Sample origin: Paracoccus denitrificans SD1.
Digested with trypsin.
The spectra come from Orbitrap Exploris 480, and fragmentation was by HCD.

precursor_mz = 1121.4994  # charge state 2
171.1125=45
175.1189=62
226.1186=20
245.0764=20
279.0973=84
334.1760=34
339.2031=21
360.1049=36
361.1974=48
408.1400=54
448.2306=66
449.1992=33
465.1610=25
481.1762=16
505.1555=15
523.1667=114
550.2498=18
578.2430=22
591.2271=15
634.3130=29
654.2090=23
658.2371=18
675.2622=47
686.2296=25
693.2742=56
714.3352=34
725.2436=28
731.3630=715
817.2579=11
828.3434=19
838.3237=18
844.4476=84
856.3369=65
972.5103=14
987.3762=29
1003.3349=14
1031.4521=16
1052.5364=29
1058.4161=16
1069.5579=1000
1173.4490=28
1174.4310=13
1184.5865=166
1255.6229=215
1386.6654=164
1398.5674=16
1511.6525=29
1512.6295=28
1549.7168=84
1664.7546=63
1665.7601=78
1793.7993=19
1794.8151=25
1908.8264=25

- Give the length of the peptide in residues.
  18 residues.

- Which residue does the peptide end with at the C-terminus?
  Arginine [R].

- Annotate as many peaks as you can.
  y8 1069.5579
y5 731.3630
y10 1255.6229
y9 1184.5865
y11 1386.6654
int YDED 523.1667
int YD 279.0973
y6 844.4476
y12 1549.7168
y13 13C 1665.7601
y3 448.2306
b7 856.3369
y13 1664.7546
y1 175.1189
b6 693.2742
int YDE 408.1400
y2 361.1974
b6-18 675.2622
b2 171.1125
int DED 360.1049
y5-17 714.3352
b3 334.1760
b4 449.1992
y8-17 1052.5364
y4 634.3130
b8 987.3762
b10 1173.4490
y14 13C 1794.8151
y15 1908.8264
b5 578.2430
int PQL 339.2031
int DE 245.0764
int PQ 226.1186
y14 1793.7993
a7 828.3434
b7-18 838.3237
a5 550.2498
int DYMA 481.1762
b9 1058.4161
y7 972.5103

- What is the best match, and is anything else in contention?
  GIYDEDYMADPQLPWSWR - 99%

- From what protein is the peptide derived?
  Oxidoreductase domain protein (Pden_1680, A1B2N3), residues 161 to 178.